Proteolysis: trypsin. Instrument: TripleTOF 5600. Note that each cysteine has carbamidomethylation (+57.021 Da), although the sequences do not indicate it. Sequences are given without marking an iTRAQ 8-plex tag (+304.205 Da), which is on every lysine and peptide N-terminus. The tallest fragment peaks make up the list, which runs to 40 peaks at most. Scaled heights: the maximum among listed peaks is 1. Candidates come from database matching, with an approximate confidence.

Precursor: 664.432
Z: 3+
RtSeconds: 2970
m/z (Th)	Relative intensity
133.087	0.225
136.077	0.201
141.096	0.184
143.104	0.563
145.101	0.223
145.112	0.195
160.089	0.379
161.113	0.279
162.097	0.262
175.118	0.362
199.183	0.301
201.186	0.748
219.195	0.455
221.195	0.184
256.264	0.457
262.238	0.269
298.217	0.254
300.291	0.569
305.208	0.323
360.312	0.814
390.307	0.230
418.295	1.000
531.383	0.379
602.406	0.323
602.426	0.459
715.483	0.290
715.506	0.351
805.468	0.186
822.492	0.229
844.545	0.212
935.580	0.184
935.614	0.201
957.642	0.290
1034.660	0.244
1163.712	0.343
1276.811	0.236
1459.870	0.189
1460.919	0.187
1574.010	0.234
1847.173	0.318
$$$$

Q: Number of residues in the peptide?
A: 12 residues long.

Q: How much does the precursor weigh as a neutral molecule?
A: Taking the proton mass 1.00728 off the m/z and then multiplying by 3 gives 1990.274 Da.

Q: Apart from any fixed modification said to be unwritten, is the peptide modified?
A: Nope.

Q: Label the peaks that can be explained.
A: y(1) +R = 175.118; y(5) = 935.580; y(6) +V = 1034.660; y(7) +E = 1163.712; y(8) +L = 1276.811; y(10) +AL = 1460.919; y(11) +I = 1574.010; b(1) +L = 418.295; b(2) +I = 531.383; b(3) +A = 602.426; b(4) +L = 715.506; b(6) +LE = 957.642; y(4)-NH3 = 805.468; a(1) = 390.307

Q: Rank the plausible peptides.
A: {"LIALLEVLSQKR": "secure"}

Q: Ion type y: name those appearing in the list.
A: y1, y5, y6, y7, y8, y10 and y11.

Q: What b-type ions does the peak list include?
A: b1, b2, b3, b4 and b6.